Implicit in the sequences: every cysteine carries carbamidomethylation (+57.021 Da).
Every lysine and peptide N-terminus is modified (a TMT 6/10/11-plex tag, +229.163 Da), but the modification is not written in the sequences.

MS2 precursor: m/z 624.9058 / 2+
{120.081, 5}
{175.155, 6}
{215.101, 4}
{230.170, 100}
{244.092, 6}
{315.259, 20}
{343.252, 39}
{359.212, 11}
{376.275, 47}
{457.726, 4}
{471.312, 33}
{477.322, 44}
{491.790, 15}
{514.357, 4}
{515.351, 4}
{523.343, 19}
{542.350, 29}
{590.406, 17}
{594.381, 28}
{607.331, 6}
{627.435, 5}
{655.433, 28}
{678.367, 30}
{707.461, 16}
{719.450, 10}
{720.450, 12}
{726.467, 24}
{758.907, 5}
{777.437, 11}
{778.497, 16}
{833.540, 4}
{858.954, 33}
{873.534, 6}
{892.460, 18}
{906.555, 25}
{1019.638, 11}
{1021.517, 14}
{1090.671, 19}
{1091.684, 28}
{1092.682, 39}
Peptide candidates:
  LQALAFK - 0.99
Modifications: only the fixed ones
Chemical formula: C54[13C]8H103N11[15N]2O13
Theoretical neutral mass: 1247.8007 Da
Error: -3.0 ppm
Matched intensity: 56%
Cleavages seen: 6 of 6
Precursor neutral mass: 1247.797 Da
Stretches of unproven order: none
Annotation:
376.275 y1
523.343 y2
594.381 y3
707.461 y4
778.497 y5
906.555 y6
343.252 b1
471.312 b2
542.350 b3
655.433 b4
726.467 b5
873.534 b6
315.259 a1
514.357 a3
627.435 a4
120.081 imm F
230.170 intact tag

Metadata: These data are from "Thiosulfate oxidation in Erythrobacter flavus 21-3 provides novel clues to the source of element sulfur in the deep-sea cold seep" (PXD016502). The sample is from Qipengyuania flava. The study asks how the cold-seep bacterium Erythrobacter flavus 21-3, which lacks the Sox complex, oxidises thiosulfate and makes zero-valent sulfur. TMT proteomics compared cells grown in 2216E medium with or without 40 mM thiosulfate, harvested at 18 h and 36 h, in three biological replicates. Candidate genes were then tested with knockout mutants. Cells lysed in 8 M urea with sonication, reduced, alkylated and digested with trypsin; TMT labelled; high-pH reversed-phase fractionation into 18 fractions; nanoLC-MS/MS on a Q Exactive Plus with an EASY-nLC 1000. Sample details: strain: 21-3; genome: CP032228; material: cells; genotype: wild type; medium: 2216E marine broth in artificial seawater. Peptides were produced with trypsin as the protease. Precursors were fragmented using HCD; instrument: Q Exactive Plus.